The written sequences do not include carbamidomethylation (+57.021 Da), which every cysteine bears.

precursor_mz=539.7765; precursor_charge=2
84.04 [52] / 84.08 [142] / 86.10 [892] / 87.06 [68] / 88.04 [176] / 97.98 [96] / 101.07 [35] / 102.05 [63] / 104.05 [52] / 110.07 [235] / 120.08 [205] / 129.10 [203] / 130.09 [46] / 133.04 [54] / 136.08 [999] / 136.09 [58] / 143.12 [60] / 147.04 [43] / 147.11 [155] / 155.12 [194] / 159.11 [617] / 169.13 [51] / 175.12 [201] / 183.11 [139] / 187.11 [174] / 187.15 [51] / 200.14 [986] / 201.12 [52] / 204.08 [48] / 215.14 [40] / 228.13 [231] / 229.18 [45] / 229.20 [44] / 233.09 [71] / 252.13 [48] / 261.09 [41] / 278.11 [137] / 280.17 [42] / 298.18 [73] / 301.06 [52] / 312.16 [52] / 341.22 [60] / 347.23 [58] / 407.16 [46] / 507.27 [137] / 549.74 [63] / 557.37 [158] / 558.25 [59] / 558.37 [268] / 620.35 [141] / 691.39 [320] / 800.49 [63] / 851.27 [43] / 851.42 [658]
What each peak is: 175.12 (y1 +R), 507.27 (y4 +NAF), 620.35 (y5 +L), 691.39 (y6 +A), 851.42 (y7 +C), 228.13 (b2 +NI), 87.06 (a1), 200.14 (a2), 86.10 (L/I immonium), 120.08 (F immonium), 133.04 (C(cam) immonium)
Possible identities:
1. NICALNAFR, 99%
Error: -0.5 ppm; Explained intensity: 43%; Organism: Caenorhabditis elegans; Order not fixed by the main ion series: N1-I2, N6-F8

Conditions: The sample analysed here came from Caenorhabditis elegans. Sample conditions: material: whole animals, neuronal proteins labelled by TurboID; genotype: pan-neuronal pkc-1(A160E) gain of function; pan-neuronal TurboID; time: young adult; extract: streptavidin-enriched proteins, total peptides. Proteolysis: trypsin. How were the spectra acquired? On Q Exactive HF, using HCD.